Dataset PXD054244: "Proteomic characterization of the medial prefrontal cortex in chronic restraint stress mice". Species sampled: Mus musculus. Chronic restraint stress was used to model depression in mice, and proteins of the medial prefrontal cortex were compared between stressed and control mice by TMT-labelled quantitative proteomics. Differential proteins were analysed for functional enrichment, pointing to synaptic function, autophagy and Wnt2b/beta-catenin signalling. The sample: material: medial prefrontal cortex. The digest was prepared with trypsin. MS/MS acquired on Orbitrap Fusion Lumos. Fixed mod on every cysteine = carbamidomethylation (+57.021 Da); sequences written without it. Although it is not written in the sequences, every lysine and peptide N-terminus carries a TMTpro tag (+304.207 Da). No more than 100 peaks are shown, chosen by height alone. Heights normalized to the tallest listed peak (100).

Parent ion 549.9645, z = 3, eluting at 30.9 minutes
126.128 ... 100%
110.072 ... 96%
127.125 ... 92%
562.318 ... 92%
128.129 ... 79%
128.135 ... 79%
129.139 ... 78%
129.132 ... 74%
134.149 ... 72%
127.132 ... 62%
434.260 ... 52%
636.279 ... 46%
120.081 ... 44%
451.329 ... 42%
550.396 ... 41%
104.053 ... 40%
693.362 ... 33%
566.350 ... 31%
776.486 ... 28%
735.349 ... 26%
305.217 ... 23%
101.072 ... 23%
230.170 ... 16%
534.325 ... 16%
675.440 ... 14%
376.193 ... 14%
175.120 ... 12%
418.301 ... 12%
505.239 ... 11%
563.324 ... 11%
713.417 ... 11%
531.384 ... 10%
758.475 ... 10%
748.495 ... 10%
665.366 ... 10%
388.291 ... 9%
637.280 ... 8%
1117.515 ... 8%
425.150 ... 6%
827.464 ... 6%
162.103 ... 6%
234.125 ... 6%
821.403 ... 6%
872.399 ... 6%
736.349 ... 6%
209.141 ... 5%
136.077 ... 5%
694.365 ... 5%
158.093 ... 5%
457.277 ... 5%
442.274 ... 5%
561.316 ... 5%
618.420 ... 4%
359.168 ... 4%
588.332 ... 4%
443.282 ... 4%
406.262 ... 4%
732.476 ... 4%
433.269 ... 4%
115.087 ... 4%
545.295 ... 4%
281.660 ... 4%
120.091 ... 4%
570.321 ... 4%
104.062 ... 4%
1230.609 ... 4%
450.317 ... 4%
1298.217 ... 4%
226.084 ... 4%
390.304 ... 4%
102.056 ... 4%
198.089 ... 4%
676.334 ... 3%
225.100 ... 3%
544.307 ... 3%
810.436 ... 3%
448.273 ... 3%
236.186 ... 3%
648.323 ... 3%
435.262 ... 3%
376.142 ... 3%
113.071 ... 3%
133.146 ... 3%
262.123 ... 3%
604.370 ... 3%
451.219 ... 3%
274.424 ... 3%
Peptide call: EQMQNFDK - very strong, 99%
Explained intensity: 67%
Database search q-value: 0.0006
Neutral mass: 1646.872 Da
Order not fixed by the main ion series: none
Peak annotations:
101.072 → immonium Q
102.056 → immonium E
104.053 → immonium M
120.081 → immonium F
126.128 → reporter ion
127.125 → reporter ion
127.132 → reporter ion
128.129 → reporter ion
128.135 → reporter ion
129.132 → reporter ion
129.139 → reporter ion
133.146 → reporter ion
134.149 → reporter ion
305.217 → tag ion
406.262 → a1
434.260 → b1
435.262 → b1 M+1
451.329 → y1
534.325 → a2
544.307 → b2-18
545.295 → b2-17
562.318 → b2
563.324 → b2 M+1
566.350 → y2
665.366 → a3
676.334 → b3-17
693.362 → b3
694.365 → b3 M+1
713.417 → y3
810.436 → y4-17
827.464 → y4